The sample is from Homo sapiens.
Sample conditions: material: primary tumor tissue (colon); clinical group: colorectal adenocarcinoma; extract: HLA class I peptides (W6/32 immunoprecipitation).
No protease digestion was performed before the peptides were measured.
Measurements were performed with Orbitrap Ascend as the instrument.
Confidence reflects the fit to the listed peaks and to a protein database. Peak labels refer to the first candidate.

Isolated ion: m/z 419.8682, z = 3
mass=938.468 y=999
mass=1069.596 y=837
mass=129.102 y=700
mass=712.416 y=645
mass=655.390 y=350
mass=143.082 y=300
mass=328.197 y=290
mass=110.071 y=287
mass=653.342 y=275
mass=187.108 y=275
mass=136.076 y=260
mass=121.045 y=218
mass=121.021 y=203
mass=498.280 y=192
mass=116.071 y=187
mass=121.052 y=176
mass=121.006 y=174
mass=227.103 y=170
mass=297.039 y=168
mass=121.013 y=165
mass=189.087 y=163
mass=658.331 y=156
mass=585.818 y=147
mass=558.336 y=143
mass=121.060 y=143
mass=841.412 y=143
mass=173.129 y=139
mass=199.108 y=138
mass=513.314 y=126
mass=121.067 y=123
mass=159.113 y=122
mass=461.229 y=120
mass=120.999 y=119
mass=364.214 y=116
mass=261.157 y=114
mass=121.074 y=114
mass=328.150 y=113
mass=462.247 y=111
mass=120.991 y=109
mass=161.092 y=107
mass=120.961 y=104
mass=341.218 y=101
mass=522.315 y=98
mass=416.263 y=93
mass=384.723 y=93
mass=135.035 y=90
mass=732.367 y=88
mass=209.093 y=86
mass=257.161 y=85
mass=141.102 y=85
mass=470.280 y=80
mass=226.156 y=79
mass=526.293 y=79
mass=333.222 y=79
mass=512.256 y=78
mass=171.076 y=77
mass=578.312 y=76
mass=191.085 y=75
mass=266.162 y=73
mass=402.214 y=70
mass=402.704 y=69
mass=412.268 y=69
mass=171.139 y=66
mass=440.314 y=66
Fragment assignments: 261.157 is y2 +NK | 512.256 is y4 +NH | 841.412 is y7 +ETV | 938.468 is y8 +P | 189.087 is b2 +TS | 129.102 is y1-H2O | 461.229 is y8-NH3++ | 171.076 is b2-H2O | 161.092 is a2 | 110.071 is Imm-H
Likeliest peptide: TSMPETVNHNK [confident]
Calculated monoisotopic mass: 1256.5819 Da
Error: +0.7 ppm
Share of listed intensity explained: 24%
From protein: Ras and Rab interactor 2 (RIN2, Q8WYP3)
Protein positions: 332-342
Precursor neutral mass: 1256.583 Da
Order taken from the database: T1-S2, E5-V7, N8-H9, N10-K11